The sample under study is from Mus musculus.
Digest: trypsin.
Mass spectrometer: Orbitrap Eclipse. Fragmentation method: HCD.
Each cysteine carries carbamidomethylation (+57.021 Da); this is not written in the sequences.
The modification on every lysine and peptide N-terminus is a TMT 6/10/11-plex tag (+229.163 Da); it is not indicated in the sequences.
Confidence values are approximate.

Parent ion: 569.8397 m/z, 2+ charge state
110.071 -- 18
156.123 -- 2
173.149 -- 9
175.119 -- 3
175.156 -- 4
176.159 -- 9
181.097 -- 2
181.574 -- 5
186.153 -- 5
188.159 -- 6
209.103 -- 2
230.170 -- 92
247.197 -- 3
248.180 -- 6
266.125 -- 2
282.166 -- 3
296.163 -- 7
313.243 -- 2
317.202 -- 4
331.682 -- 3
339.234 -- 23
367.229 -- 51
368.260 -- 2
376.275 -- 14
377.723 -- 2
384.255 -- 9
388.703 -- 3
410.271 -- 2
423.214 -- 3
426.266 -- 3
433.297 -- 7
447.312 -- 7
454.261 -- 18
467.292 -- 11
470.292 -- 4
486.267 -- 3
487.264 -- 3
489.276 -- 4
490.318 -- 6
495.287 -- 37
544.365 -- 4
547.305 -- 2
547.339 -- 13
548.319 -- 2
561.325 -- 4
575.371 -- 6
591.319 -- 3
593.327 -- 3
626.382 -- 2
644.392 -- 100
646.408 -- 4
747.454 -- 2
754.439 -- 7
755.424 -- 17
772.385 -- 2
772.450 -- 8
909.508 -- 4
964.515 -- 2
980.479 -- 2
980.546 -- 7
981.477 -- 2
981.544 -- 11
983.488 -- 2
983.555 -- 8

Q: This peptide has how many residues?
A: 7 residues in total.

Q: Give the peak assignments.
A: 376.275 = y(1) +K; 433.297 = y(2) +G; 490.318 = y(3) +G; 547.339 = y(4) +G; 644.392 = y(5) +P; 772.450 = y(6) +Q; 367.229 = b(1) +H; 495.287 = b(2) +Q; 755.424 = y(6)-NH3; 339.234 = a(1); 467.292 = a(2); 561.325 = precursor-NH3++; 110.071 = Imm-H; 230.170 = cleaved tag

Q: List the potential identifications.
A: HQPGGGK
Assignment confidence: confident, 99%
Probably co-isolated: SHHANSPTAGAAK [z=3] - 447.312 = y(2); 454.261 = b(2); 575.371 = y(4); 591.319 = b(3); 646.408 = y(5); 747.454 = y(6)